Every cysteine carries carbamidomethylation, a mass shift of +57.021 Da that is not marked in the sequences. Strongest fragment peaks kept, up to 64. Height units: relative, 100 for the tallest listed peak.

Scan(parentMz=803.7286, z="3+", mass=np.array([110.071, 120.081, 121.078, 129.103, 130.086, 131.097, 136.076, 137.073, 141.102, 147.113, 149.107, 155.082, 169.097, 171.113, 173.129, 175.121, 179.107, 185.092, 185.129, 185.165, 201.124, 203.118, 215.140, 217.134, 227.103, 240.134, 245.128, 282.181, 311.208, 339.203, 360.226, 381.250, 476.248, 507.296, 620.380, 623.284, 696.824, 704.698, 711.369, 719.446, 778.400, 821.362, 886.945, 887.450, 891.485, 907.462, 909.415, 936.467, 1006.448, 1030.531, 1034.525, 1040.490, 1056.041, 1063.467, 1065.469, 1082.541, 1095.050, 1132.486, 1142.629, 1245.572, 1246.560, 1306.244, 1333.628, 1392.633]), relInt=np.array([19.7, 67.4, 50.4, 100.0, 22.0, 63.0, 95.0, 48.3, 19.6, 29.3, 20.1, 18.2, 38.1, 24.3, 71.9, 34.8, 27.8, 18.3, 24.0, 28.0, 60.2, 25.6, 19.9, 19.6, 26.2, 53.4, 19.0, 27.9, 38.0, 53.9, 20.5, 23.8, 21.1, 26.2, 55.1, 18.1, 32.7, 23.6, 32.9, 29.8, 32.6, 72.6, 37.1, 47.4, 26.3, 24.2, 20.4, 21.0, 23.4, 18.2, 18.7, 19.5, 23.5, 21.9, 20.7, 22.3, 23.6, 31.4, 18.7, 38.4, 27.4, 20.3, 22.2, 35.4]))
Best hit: TVPAAVPAIVFLS[Phospho]GGQSEEEATR
Estimated confidence: very strong, 99%
Theoretical neutral mass: 2408.1625 Da
Mass error: +0.6 ppm
Backbone bonds with an ion: 6 of 22
Precursor neutral mass: 2408.164 Da
Order not shown by the fragments: T1-V2, P3-S13, G15-Q16, S17-E19, E20-T22
Identified fragments: 120.08 = F immonium | 173.13 = a2 | 175.12 = y1 | 201.12 = b2 | 240.13 = internal PAA | 282.18 = internal PAI | 339.20 = internal VPAA | 360.23 = internal IVF | 381.25 = internal VPAI | 476.25 = y4 | 507.30 = internal PAAVPA | 696.82 = y13-H3PO4(2+) | 821.36 = y7 | 886.95 = y17-H3PO4(2+) | 887.45 = y17-H3PO4(2+) iso1 | 1006.45 = y9 | 1056.04 = y21-H3PO4(2+) | 1063.47 = y10 | 1132.49 = y11-H3PO4 | 1245.57 = y12-H3PO4 | 1246.56 = y12-H3PO4 iso1 | 1392.63 = y13-H3PO4

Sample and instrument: Biological source: Arabidopsis thaliana. The sample: material: aerial parts; treatment: wind 4 m/s for 5 min; genotype: MKK2-TurboID transgenic. Acquisition instrument: Orbitrap Fusion Lumos.